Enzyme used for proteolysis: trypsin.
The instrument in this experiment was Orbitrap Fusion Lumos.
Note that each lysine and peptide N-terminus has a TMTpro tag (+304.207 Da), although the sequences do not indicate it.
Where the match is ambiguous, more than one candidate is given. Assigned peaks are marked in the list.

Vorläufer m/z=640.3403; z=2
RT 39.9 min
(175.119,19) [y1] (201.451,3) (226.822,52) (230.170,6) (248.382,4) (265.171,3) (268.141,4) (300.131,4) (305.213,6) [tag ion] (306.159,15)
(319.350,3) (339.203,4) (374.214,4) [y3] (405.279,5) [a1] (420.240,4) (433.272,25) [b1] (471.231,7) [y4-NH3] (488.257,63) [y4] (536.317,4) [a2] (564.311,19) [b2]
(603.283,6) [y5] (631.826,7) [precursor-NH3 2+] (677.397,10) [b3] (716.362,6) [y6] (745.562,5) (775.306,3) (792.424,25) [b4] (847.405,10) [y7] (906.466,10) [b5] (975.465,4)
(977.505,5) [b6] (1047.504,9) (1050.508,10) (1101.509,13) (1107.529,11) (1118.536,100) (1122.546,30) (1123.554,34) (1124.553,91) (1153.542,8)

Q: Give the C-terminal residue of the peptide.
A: Arginine (R).

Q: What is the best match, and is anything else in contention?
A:
1) QMLN[Deamidated]NAQR (near certain)

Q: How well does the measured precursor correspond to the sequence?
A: Theoretical m/z = 640.3410, thus error = -1.1 ppm.

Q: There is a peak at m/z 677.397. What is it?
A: The m/z 677.397 peak is b3, meaning the first 3 residues (QML), charge 1+.

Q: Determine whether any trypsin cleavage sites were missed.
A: Zero.

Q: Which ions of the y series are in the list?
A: y1, y3, y4, y5, y6 and y7.